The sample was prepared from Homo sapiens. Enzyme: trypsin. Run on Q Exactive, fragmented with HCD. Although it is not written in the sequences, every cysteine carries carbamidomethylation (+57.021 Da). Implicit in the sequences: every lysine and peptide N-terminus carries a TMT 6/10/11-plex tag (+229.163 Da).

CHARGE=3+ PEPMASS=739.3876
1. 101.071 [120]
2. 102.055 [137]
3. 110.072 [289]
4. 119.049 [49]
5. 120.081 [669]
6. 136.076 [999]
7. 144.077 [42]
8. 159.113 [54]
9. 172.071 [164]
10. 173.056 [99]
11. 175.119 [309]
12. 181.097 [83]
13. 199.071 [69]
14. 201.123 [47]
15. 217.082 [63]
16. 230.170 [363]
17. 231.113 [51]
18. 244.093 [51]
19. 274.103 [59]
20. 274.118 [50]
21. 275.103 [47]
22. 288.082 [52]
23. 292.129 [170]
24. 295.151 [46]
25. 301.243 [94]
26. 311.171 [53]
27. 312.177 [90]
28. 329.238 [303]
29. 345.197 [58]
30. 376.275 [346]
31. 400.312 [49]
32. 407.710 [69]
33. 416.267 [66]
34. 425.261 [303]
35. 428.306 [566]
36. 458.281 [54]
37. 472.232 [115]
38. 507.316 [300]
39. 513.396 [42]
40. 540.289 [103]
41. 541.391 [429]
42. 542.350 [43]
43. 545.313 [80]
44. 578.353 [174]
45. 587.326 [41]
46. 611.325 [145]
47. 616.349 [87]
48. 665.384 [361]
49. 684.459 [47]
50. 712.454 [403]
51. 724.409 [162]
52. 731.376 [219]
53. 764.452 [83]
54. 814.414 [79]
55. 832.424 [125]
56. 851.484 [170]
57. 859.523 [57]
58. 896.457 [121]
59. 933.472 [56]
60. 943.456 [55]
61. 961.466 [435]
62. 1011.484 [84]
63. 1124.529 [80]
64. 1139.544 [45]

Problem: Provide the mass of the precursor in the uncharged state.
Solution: 2215.141 Da, from (m/z − 1.00728) × 3.

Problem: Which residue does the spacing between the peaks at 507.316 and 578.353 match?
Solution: A residue mass of 71.037, that of alanine (A), matches the observed gap of 71.037.

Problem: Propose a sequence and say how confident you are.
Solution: DLSADTEYQISVSAMK (prob. 0.99)

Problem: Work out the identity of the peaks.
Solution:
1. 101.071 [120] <Imm-Q>
2. 102.055 [137] <Imm-E>
3. 110.072 [289] <?>
4. 119.049 [49] <?>
5. 120.081 [669] <?>
6. 136.076 [999] <Imm-Y>
7. 144.077 [42] <?>
8. 159.113 [54] <?>
9. 172.071 [164] <?>
10. 173.056 [99] <?>
11. 175.119 [309] <?>
12. 181.097 [83] <?>
13. 199.071 [69] <?>
14. 201.123 [47] <?>
15. 217.082 [63] <?>
16. 230.170 [363] <intact tag>
17. 231.113 [51] <?>
18. 244.093 [51] <?>
19. 274.103 [59] <int SAD>
20. 274.118 [50] <?>
21. 275.103 [47] <?>
22. 288.082 [52] <?>
23. 292.129 [170] <?>
24. 295.151 [46] <?>
25. 301.243 [94] <?>
26. 311.171 [53] <?>
27. 312.177 [90] <?>
28. 329.238 [303] <?>
29. 345.197 [58] <b1>
30. 376.275 [346] <y1>
31. 400.312 [49] <?>
32. 407.710 [69] <?>
33. 416.267 [66] <?>
34. 425.261 [303] <?>
35. 428.306 [566] <?>
36. 458.281 [54] <b2>
37. 472.232 [115] <?>
38. 507.316 [300] <y2>
39. 513.396 [42] <?>
40. 540.289 [103] <?>
41. 541.391 [429] <?>
42. 542.350 [43] <?>
43. 545.313 [80] <b3>
44. 578.353 [174] <y3>
45. 587.326 [41] <?>
46. 611.325 [145] <?>
47. 616.349 [87] <b4>
48. 665.384 [361] <y4>
49. 684.459 [47] <?>
50. 712.454 [403] <?>
51. 724.409 [162] <?>
52. 731.376 [219] <b5>
53. 764.452 [83] <y5>
54. 814.414 [79] <b6-H2O>
55. 832.424 [125] <b6>
56. 851.484 [170] <y6>
57. 859.523 [57] <?>
58. 896.457 [121] <?>
59. 933.472 [56] <a7>
60. 943.456 [55] <b7-H2O>
61. 961.466 [435] <b7>
62. 1011.484 [84] <?>
63. 1124.529 [80] <b8>
64. 1139.544 [45] <?>

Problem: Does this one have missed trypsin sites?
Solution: None present.